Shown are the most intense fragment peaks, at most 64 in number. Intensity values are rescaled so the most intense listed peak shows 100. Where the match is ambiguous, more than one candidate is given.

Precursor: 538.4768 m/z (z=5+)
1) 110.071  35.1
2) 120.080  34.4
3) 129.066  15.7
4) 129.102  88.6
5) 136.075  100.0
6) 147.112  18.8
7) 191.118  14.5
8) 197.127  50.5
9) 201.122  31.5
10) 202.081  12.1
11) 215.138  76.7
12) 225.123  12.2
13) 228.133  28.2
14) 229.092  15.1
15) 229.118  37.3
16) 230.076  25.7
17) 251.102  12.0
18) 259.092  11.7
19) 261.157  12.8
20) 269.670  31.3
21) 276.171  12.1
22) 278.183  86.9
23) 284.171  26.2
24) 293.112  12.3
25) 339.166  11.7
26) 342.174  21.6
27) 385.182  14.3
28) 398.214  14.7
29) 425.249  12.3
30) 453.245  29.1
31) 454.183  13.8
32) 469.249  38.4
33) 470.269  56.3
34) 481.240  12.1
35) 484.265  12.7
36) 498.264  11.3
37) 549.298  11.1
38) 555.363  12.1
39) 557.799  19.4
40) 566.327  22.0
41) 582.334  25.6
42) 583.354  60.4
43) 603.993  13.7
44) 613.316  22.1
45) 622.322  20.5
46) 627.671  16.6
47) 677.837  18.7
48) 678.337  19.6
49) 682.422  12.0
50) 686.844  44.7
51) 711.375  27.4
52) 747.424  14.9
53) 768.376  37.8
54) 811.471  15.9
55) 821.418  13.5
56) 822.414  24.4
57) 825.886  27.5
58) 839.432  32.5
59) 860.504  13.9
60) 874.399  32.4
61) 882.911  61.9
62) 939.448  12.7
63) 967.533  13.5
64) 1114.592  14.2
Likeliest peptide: LKNNIVEINDYEEFKQEIANHK
ID confidence: 99%
Modifications: none | Chemical formula: C119H186N32O39 | Mass error: -2.9 ppm | Backbone bonds with an ion: 18 of 21 | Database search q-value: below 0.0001 | Precursor neutral mass: 2687.348 Da
Peak assignments: immonium Y 136.08, y1-H2O 129.10, y14^2 882.91, b5 583.35, b4 470.27, y11^2 686.84, y4 469.25, y12^2 768.38, internal VE 229.12, immonium H 110.07, immonium F 120.08, y7 839.43, y14-NH3^2 874.40, internal VE-CO 201.12, b4-NH3 453.25, internal NI 228.13, y13^2 825.89, y6 711.38, y2 284.17, internal ND 230.08, y5 582.33, y7-NH3 822.41, y10-H2O^2 613.32, b5-NH3 566.33, internal NNI 342.17, y10^2 622.32, y11-NH3^2 678.34, y9^2 557.80, y1 147.11, y11-H2O^2 677.84, b7 811.47, internal NN 229.09, y3 398.21, y9 1114.59, y7-H2O 821.42, y8 967.53, y15^2 939.45, y8^2 484.27, internal YE 293.11, internal ND-CO 202.08, a5 555.36, internal FK 276.17, b6 682.42, internal EE 259.09

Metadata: Cleaved with trypsin. Note that the data were acquired on Orbitrap Exploris 480 with HCD fragmentation.